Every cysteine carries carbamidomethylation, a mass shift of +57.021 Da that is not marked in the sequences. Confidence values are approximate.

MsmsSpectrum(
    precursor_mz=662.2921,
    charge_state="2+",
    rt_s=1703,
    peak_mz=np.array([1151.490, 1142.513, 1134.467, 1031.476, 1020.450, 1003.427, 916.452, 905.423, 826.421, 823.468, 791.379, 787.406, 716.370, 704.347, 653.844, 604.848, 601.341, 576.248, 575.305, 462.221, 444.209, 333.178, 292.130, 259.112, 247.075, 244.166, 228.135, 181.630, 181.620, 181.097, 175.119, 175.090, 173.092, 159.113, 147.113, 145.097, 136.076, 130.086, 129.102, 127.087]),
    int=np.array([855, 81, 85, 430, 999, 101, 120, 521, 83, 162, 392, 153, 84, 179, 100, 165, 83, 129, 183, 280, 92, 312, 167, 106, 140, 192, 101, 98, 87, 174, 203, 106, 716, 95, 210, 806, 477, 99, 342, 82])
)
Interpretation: TAMDNSEIEGEK, probability 0.99
Mods: none | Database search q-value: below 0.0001 | Precursor neutral mass: 1322.570 Da | Stretches of unproven order: T1-A2, G10-E11
Peak assignments:
- 129.102: y1-H2O
- 130.086: y1-NH3
- 145.097: a2
- 147.113: y1
- 173.092: b2
- 247.075: int. MD
- 333.178: y3
- 444.209: y4-H2O
- 462.221: y4
- 575.305: y5
- 576.248: y10(2+)
- 704.347: y6
- 791.379: y7
- 905.423: y8
- 1003.427: y9-NH3
- 1020.450: y9
- 1134.467: y10-NH3
- 1151.490: y10

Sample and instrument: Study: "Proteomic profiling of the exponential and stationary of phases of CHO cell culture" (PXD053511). Biological source: Cricetulus griseus. Sample conditions: strain: CHO-K1GS (non-antibody producing); material: cell pellet; medium: CD FortiCHO with 4 mM L-glutamine; treatment: cycloheximide before harvest; dose: 100 µg/ml for 5 min; time: 96 h (exponential phase). Digest: trypsin. The peptide ions were fragmented by HCD; the mass spectrometer was Orbitrap Eclipse.